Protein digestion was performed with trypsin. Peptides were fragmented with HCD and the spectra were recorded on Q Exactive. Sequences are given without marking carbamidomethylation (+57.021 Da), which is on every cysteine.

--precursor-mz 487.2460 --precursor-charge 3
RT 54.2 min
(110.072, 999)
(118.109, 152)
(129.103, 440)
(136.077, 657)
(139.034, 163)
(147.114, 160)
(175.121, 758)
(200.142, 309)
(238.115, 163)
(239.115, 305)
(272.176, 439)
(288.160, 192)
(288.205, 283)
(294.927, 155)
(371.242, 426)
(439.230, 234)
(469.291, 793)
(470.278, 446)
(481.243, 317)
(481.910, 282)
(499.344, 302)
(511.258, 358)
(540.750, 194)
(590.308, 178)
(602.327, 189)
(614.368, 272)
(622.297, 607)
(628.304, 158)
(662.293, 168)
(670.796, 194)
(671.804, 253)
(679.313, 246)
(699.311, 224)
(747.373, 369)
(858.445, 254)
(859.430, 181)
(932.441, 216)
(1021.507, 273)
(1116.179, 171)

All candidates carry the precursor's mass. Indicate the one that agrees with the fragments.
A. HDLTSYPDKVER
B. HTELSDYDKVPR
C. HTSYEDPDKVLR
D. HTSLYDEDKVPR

D. How many b and y ions does each candidate match? 1 for A, 7 for B, 3 for C and 10 for D.

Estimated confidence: confident
Peak annotations: 110.072 is Imm-H, 136.077 is Imm-Y, 175.121 is y1, 239.115 is b2, 272.176 is y2, 371.242 is y3, 439.230 is b4, 481.243 is prec-H2O+++, 499.344 is y4, 511.258 is y8++, 614.368 is y5, 699.311 is b6-H2O, 858.445 is y7, 1021.507 is y8